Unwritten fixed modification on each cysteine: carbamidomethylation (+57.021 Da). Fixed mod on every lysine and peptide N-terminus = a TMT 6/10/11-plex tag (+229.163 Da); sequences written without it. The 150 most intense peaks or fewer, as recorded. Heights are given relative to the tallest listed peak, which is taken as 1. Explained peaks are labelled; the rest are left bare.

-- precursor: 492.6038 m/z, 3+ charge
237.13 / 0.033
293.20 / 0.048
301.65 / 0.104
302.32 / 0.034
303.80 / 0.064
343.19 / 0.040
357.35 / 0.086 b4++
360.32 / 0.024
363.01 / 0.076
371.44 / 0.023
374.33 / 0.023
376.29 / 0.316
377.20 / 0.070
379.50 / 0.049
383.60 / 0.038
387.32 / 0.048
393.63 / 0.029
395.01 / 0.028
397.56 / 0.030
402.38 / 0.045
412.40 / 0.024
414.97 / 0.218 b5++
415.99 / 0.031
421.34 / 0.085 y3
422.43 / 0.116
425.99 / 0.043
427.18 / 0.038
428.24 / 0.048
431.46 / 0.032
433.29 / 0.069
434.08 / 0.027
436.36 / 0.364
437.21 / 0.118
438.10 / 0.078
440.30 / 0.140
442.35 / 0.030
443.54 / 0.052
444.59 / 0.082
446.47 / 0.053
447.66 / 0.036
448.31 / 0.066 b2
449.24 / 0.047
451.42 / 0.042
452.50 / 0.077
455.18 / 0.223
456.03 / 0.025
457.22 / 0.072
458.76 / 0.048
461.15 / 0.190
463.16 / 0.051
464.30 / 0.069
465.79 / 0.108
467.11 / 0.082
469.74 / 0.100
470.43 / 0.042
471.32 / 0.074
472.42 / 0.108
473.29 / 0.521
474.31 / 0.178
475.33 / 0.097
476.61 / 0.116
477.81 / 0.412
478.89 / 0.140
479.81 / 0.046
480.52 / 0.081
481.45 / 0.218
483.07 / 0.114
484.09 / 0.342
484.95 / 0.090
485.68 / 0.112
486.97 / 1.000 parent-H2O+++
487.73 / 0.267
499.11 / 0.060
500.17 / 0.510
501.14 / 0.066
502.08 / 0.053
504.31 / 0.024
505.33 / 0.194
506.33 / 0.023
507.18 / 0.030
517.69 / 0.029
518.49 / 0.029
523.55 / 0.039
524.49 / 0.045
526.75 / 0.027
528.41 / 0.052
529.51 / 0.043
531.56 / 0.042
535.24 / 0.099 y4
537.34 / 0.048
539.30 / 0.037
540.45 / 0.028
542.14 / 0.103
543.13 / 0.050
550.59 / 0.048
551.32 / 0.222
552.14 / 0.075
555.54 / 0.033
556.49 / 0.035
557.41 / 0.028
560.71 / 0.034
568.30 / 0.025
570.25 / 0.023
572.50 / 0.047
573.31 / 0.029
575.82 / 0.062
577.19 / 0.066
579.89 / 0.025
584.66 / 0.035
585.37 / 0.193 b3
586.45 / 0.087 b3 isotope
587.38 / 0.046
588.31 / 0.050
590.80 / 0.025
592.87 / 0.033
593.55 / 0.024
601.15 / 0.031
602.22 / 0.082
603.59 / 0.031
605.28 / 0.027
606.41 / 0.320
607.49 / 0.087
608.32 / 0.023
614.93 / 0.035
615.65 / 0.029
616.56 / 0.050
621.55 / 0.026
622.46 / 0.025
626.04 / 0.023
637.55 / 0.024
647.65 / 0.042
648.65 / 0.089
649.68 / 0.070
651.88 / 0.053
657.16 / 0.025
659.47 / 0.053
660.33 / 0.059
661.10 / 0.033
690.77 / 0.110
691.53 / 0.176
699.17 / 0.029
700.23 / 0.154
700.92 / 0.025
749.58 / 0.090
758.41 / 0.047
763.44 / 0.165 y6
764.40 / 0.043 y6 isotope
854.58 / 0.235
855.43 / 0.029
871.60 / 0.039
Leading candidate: AFHQDLNFVR (95%)
Modified residues: only the fixed ones | Formula: C65[13C]4H103N18[15N]O17 | Theoretical neutral mass: 1474.7884 Da | Backbone bonds with an ion: 6 of 9 | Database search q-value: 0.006 | Protein: Fatty acid desaturase 3 (FADS3, Q9Y5Q0) | Location: 76-85 | Organism: Homo sapiens | Neutral mass: 1474.790 Da

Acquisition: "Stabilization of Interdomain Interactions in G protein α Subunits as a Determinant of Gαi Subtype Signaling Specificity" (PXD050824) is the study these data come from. Species of origin: Homo sapiens. On-bead tryptic digestion of proximity-labeled proteins, TMT 11-plex labeling, high-pH reversed-phase fractionation into eight fractions; nanoLC C18 50 cm, Orbitrap Fusion with multinotch SPS-MS3 quantitation. The protein sample was treated with trypsin for digestion. How were the spectra acquired? On Orbitrap Fusion, using CID. Expect fragment mass errors of up to 0.5 m/z.